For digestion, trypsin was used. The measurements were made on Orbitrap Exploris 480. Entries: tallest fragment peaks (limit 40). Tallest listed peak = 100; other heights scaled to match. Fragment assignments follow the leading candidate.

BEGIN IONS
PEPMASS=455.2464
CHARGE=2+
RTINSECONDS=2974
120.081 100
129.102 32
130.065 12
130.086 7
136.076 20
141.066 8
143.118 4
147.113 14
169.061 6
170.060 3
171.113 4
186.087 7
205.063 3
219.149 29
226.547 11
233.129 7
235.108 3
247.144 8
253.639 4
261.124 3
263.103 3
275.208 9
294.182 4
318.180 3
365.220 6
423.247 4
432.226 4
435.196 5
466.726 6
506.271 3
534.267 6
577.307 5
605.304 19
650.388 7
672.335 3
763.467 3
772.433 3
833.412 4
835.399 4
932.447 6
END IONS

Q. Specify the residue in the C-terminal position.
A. Lysine [K].

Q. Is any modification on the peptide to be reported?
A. Yes, the peptide is modified: oxidation on M1.

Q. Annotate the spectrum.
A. 120.081 Imm-F, 129.102 y1-H2O, 130.086 y1-NH3, 141.066 b2-CH4SO, 147.113 y1, 205.063 b2, 294.182 y2, 365.220 y3, 423.247 p-CH4SO^2

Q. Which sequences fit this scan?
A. M[Oxidation]GNLIAFK [99%]

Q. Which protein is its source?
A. Peptidase family protein (Ferpe_1344, H9UD28), residues 41 to 48.

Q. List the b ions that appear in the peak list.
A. b2.